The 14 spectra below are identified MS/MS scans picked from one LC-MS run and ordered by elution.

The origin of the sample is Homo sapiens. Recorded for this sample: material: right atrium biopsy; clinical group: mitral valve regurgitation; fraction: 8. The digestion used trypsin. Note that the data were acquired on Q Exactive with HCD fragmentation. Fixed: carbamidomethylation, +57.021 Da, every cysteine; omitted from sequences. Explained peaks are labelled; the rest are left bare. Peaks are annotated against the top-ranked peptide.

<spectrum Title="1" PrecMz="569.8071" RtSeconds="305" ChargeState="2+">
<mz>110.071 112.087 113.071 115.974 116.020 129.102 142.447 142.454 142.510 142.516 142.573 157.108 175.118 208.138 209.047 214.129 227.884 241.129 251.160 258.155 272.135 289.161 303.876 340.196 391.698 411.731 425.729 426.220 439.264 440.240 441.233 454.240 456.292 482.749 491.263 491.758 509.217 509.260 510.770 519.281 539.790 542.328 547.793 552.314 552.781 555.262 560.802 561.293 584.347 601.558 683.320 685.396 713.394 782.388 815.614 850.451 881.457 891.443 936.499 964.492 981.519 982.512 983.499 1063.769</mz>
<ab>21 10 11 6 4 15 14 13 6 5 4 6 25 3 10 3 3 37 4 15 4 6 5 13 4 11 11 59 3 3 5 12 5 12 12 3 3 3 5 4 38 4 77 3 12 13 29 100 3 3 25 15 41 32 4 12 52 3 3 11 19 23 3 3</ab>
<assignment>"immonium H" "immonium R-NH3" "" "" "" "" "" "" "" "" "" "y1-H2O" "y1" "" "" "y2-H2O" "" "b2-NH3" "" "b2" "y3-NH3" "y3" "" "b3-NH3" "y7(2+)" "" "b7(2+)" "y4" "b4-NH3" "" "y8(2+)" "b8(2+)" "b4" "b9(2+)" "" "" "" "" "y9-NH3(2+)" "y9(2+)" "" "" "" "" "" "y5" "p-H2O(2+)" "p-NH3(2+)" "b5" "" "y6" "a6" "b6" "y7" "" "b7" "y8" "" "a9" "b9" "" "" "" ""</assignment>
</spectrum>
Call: TRVVQEHGGR (prob. 99%)
PTMs: none
Chemical formula: C46H79N19O15
Precursor mass error: -0.6 ppm
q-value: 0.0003
From protein: Protease-associated domain-containing protein 1 (PRADC1, Q9BSG0)
Residues whose order the peaks leave open: none

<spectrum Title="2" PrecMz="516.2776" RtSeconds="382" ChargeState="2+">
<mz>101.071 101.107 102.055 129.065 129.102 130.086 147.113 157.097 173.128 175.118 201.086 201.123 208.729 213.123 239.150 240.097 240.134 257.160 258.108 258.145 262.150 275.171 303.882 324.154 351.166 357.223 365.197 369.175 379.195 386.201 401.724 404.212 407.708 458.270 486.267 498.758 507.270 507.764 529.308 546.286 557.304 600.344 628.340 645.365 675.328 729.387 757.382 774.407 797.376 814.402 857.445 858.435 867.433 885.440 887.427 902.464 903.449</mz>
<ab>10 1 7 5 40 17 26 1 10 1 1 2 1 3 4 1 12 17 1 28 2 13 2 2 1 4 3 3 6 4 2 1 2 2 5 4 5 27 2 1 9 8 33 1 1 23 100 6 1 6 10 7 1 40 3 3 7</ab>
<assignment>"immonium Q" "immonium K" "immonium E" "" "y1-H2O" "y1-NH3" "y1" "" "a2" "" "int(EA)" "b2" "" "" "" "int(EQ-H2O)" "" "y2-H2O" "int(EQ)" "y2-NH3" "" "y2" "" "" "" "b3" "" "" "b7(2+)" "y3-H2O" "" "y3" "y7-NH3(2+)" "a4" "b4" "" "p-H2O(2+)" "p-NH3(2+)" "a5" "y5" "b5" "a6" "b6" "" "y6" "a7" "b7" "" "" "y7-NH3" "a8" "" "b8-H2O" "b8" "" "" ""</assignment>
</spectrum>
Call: SLREAAEQK (prob. 99%)
PTMs: none
Chemical formula: C42H74N14O16
Precursor mass error: -0.1 ppm
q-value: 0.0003
From protein: Early endosome antigen 1 (EEA1, Q15075)
Residues whose order the peaks leave open: S1-L2

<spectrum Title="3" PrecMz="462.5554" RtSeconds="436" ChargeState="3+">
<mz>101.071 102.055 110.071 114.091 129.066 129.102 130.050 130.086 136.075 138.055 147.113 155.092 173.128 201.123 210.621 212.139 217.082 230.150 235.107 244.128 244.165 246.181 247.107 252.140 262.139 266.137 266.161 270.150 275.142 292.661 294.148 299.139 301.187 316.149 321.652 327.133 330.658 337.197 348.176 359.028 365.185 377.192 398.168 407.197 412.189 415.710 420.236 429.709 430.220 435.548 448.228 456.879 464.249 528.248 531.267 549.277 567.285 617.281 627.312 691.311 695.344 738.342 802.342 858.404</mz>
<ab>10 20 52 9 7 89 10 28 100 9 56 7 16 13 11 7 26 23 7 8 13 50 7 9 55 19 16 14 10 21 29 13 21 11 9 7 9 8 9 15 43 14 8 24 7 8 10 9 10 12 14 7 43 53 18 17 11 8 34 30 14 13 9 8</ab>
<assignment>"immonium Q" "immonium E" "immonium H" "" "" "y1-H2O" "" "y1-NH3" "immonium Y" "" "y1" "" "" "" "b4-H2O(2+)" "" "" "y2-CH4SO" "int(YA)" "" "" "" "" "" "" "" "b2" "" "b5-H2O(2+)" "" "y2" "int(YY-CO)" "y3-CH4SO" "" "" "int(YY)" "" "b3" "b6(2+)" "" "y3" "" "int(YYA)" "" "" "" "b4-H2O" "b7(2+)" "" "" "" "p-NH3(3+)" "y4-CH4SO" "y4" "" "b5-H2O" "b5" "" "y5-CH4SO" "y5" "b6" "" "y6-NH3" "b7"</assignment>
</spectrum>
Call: HKATEQYYAM(+15.99)K (prob. 99%)
PTMs: oxidation on M10
Chemical formula: C61H92N16O19S
Precursor mass error: -0.1 ppm
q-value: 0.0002
From protein: cAMP-dependent protein kinase catalytic subunit beta (PRKACB, P22694)
Residues whose order the peaks leave open: H1-K2, T4-E5

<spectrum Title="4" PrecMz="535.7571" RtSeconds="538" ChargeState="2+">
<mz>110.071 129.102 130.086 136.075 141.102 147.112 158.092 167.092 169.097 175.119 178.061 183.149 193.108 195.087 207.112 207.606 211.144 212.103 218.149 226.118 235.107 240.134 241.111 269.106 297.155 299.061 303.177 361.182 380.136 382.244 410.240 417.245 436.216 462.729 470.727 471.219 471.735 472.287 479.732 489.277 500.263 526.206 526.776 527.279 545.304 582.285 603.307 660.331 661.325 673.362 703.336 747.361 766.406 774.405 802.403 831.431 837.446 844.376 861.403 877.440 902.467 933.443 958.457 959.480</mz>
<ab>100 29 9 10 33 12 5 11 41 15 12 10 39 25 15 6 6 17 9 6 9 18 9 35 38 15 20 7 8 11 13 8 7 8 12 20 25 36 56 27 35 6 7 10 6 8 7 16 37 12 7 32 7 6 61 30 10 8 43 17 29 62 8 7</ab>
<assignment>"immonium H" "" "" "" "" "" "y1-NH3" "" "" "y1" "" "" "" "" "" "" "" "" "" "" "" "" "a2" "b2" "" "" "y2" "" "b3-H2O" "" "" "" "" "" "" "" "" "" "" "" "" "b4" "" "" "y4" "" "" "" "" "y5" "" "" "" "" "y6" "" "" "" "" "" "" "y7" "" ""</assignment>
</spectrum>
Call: HMEQIEQR (prob. 99%)
PTMs: none
Chemical formula: C43H71N15O15S
Precursor mass error: +2.0 ppm
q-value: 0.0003
From protein: S phase cyclin A-associated protein in the endoplasmic reticulum (SCAPER, Q9BY12)
Residues whose order the peaks leave open: I5-E6

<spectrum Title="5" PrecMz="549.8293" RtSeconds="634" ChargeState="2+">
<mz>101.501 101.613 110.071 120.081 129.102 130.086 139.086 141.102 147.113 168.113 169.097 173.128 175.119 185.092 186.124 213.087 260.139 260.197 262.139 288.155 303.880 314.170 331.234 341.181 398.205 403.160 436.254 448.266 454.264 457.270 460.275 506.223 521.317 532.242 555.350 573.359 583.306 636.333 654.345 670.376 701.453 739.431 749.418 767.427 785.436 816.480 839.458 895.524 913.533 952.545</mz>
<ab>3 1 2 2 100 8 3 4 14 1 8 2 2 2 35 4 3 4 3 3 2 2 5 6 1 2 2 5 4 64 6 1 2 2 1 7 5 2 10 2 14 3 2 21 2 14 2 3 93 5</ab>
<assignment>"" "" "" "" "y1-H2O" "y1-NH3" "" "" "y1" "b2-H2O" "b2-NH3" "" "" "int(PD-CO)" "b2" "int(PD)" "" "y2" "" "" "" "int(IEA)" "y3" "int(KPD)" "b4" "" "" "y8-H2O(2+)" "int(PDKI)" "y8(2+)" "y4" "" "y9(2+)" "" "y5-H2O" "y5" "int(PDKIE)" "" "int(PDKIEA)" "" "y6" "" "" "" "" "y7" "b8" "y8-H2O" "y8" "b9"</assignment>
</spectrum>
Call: GKPDKIEALK (prob. 99%)
PTMs: none
Chemical formula: C49H87N13O15
Precursor mass error: -0.4 ppm
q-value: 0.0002
From protein: ABC-type organic anion transporter ABCA8 (ABCA8, O94911)
Residues whose order the peaks leave open: none

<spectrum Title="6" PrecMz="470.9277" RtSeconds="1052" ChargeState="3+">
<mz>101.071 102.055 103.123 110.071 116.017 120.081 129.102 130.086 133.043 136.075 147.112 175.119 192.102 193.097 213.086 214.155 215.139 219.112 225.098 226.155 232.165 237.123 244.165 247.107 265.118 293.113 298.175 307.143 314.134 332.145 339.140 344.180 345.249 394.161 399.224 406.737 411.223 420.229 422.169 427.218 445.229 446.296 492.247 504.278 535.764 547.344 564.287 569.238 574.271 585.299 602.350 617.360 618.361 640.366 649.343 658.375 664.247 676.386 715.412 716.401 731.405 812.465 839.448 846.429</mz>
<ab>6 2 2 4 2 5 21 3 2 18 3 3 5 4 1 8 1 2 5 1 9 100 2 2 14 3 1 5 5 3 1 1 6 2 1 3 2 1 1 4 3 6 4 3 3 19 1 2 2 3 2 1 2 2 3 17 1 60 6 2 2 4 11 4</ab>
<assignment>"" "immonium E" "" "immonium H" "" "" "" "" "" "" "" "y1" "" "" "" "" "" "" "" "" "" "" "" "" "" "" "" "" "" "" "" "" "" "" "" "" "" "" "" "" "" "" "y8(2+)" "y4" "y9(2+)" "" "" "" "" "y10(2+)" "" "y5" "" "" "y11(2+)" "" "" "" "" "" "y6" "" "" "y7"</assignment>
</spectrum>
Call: LKVSHDNLTVER (prob. 90%)
PTMs: none
Chemical formula: C60H103N19O20
Precursor mass error: -1.0 ppm
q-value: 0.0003
From protein: E3 ubiquitin-protein ligase Midline-1 (MID1, O15344)
Residues whose order the peaks leave open: T9-E11

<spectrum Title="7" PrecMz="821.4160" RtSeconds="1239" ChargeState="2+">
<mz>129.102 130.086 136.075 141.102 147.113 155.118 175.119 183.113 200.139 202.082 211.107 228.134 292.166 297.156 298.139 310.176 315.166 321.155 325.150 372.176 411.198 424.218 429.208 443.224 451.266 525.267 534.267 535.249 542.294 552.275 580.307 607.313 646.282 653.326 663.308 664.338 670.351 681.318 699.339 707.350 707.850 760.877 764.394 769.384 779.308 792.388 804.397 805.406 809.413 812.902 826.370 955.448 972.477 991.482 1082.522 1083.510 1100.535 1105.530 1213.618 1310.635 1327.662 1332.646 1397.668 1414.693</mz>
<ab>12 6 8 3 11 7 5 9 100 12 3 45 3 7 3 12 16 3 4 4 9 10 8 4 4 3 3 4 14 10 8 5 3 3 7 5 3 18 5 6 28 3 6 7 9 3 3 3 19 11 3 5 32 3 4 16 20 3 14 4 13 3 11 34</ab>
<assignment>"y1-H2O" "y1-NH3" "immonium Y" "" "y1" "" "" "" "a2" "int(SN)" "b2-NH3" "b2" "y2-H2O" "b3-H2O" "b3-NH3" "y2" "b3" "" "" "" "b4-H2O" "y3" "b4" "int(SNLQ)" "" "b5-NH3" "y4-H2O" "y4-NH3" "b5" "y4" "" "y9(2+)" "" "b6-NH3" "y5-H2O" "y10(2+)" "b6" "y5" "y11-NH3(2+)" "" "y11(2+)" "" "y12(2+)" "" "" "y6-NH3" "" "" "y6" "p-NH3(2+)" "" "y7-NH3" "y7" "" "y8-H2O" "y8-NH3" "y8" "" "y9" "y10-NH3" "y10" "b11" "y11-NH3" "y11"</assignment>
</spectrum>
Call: NISNLQYKEQNYK (prob. 99%)
PTMs: none
Chemical formula: C72H112N20O24
Precursor mass error: +1.0 ppm
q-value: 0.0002
From protein: Nebulette (NEBL, O76041)
Residues whose order the peaks leave open: none

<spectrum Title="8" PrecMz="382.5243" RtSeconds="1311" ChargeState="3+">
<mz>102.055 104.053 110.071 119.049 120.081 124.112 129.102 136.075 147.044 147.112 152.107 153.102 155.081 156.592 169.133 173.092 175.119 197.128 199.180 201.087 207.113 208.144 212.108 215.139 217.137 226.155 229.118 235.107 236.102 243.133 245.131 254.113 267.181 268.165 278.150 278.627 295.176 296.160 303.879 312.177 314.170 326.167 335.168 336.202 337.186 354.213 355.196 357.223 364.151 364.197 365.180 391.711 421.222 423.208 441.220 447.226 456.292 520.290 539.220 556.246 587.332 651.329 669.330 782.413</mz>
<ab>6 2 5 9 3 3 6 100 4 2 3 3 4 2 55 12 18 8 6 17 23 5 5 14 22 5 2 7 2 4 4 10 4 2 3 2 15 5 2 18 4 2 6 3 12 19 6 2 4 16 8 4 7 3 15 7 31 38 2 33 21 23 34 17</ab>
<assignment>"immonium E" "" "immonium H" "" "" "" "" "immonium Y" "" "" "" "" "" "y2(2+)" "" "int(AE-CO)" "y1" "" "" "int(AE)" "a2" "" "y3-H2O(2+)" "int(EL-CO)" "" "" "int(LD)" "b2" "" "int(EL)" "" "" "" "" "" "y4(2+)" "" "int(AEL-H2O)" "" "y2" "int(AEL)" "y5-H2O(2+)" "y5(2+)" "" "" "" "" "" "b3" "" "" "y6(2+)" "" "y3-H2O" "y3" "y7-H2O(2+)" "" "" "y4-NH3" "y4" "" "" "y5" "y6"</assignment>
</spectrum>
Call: YAELLDEHR (prob. 99%)
PTMs: none
Chemical formula: C50H76N14O17
Precursor mass error: -0.2 ppm
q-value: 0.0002
From protein: Beta-taxilin (TXLNB, Q8N3L3)
Residues whose order the peaks leave open: Y1-A2

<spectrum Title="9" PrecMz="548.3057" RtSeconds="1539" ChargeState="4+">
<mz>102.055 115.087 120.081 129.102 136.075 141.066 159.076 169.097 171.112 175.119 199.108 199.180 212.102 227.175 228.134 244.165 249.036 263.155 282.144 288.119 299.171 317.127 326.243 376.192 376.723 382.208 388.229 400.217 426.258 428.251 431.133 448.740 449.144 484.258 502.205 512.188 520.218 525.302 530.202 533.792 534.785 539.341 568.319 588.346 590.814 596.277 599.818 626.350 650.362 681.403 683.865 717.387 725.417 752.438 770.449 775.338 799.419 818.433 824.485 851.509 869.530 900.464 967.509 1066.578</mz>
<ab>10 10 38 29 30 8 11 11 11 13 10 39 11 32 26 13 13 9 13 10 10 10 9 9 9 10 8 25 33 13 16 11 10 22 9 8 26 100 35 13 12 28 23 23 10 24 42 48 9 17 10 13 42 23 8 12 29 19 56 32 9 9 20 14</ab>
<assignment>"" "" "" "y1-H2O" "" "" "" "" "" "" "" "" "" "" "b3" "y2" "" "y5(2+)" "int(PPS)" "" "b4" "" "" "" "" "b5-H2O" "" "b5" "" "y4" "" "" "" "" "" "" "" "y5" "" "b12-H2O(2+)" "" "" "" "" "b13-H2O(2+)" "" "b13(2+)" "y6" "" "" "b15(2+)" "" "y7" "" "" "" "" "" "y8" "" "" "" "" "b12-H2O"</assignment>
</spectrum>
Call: GGLATPPHKGAPNPAVVTPPSPK (prob. 90%)
PTMs: none
Chemical formula: C99H160N28O28
Precursor mass error: -0.9 ppm
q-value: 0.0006
From protein: Nascent polypeptide-associated complex subunit alpha, muscle-specific form (NACA, E9PAV3)
Residues whose order the peaks leave open: G1-L3, P6-N13, P14-A15, P20-S21, P22-K23

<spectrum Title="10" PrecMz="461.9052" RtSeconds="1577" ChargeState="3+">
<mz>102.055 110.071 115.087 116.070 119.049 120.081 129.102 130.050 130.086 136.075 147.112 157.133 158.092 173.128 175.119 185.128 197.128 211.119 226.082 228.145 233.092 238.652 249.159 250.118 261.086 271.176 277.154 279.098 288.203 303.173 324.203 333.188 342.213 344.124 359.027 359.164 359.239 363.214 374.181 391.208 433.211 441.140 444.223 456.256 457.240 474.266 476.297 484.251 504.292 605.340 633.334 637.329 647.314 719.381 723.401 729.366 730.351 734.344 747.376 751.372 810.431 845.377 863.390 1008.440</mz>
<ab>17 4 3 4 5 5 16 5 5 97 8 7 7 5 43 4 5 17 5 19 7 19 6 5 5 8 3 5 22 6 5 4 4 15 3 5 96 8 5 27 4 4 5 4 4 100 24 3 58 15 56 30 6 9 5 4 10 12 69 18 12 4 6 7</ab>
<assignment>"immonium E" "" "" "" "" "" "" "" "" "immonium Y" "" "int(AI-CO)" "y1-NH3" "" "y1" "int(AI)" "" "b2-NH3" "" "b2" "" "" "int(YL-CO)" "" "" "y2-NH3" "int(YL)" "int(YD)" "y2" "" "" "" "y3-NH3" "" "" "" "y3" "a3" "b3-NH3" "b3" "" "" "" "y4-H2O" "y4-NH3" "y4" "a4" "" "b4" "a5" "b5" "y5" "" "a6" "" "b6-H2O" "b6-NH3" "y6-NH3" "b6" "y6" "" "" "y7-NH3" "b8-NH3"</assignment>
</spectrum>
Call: ARYLENYDAIR (prob. 99%)
PTMs: none
Chemical formula: C61H94N18O19
Precursor mass error: -0.4 ppm
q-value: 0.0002
From protein: Ubiquitin carboxyl-terminal hydrolase isozyme L3 (UCHL3, P15374)
Residues whose order the peaks leave open: A1-R2

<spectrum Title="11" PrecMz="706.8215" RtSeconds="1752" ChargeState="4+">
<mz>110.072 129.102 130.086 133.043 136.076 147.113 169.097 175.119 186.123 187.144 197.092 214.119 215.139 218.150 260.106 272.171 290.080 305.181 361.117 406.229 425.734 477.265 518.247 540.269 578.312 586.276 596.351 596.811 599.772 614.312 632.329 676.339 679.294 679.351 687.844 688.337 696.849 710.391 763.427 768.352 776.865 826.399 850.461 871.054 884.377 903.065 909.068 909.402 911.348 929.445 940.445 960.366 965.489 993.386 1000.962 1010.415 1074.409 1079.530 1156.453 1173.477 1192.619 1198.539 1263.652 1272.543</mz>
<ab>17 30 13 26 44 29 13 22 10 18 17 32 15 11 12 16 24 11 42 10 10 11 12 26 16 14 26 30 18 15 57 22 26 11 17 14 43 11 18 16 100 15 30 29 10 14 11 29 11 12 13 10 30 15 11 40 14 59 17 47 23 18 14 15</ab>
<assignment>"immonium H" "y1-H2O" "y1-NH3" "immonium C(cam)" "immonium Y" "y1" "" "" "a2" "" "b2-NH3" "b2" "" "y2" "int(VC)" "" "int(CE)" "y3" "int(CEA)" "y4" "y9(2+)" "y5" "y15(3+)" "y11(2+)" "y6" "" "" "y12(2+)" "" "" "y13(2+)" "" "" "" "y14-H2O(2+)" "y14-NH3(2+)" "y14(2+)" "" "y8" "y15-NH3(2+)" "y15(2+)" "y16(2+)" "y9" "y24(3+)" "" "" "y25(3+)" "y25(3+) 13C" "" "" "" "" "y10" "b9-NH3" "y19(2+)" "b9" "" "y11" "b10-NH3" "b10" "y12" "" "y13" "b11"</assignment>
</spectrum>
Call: VNTEDHQGEYVCEALNDSGKTATSAK (prob. 99%)
PTMs: only the fixed ones
Chemical formula: C115H182N34O47S
Precursor mass error: -1.7 ppm
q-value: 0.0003
From protein: Titin (TTN, Q8WZ42)
Residues whose order the peaks leave open: T3-Q7, G8-E9, G19-K20

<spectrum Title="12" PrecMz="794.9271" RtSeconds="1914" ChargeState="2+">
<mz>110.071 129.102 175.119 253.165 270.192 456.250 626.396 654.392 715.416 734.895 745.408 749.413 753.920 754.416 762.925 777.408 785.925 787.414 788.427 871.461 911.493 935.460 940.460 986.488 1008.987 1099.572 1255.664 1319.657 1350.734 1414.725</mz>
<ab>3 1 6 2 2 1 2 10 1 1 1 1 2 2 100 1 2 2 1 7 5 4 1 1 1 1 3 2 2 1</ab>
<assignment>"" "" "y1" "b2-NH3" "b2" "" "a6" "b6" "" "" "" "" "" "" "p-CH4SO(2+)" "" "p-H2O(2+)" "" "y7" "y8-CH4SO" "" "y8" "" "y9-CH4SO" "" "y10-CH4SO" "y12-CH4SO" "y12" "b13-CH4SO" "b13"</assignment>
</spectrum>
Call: IRGVIDM(+15.99)GNSLIER (prob. 90%)
PTMs: oxidation on M7
Chemical formula: C66H117N21O22S
Precursor mass error: -0.4 ppm
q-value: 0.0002
From protein: Spectrin alpha chain, non-erythrocytic 1 (SPTAN1, Q13813)
Residues whose order the peaks leave open: I1-R2, G3-D6, G8-E13

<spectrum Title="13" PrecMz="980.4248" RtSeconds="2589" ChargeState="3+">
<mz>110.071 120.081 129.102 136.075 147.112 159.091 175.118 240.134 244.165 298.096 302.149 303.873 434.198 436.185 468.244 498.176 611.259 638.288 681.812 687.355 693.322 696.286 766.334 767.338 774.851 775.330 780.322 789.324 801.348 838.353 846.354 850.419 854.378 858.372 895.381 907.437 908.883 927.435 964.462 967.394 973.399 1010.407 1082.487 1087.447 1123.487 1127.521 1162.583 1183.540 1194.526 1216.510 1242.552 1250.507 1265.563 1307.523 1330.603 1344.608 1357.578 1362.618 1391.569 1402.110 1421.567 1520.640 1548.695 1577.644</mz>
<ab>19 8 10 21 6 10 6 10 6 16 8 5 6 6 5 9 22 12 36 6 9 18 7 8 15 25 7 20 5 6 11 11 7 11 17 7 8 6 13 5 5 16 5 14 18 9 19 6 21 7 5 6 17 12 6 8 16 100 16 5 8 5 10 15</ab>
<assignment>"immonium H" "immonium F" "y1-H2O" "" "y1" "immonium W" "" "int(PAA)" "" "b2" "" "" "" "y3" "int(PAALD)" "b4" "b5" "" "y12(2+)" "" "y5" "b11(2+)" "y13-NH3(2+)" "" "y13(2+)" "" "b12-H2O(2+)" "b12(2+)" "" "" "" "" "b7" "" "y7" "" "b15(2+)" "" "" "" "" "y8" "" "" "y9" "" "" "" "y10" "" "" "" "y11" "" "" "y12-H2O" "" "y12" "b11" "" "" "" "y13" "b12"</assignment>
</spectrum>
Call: HCEALKDFCTEWPAALDSDEKCEK (prob. 99%)
PTMs: only the fixed ones
Chemical formula: C124H187N33O44S3
Precursor mass error: -1.6 ppm
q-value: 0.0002
From protein: Small ribosomal subunit protein mS35 (MRPS35, P82673)
Residues whose order the peaks leave open: H1-C2, E3-A4, K6-D7, F8-E11, S18-D19, E20-K21, C22-E23

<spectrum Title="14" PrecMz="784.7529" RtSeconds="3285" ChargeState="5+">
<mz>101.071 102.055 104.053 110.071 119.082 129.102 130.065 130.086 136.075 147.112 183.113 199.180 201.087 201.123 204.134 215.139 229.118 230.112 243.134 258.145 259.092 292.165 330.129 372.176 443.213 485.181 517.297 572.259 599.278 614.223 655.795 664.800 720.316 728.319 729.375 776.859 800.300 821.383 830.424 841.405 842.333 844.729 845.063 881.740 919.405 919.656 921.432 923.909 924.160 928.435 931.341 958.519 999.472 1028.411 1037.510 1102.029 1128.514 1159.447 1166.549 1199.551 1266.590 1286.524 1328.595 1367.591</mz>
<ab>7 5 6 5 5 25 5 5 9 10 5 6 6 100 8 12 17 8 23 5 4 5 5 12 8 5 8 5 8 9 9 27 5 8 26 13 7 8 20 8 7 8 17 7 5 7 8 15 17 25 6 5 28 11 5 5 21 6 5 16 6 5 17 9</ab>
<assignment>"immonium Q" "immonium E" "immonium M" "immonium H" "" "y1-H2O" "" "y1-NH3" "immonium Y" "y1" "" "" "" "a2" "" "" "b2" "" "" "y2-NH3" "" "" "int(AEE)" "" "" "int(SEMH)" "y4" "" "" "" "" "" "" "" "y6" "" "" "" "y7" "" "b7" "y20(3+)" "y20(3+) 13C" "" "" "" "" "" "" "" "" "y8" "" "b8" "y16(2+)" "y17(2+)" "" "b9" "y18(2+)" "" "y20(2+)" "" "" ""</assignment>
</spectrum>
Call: DLSEMHEWMTQAEEEYLERDFEYKTPDELQK (prob. 90%)
PTMs: none
Chemical formula: C171H251N41O61S2
Precursor mass error: +1.0 ppm
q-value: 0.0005
From protein: Dystrophin (DMD, P11532)
Residues whose order the peaks leave open: D1-L2, S3-E7, T10-Q11, A12-E13, Y16-Y23, P26-D27, E28-Q30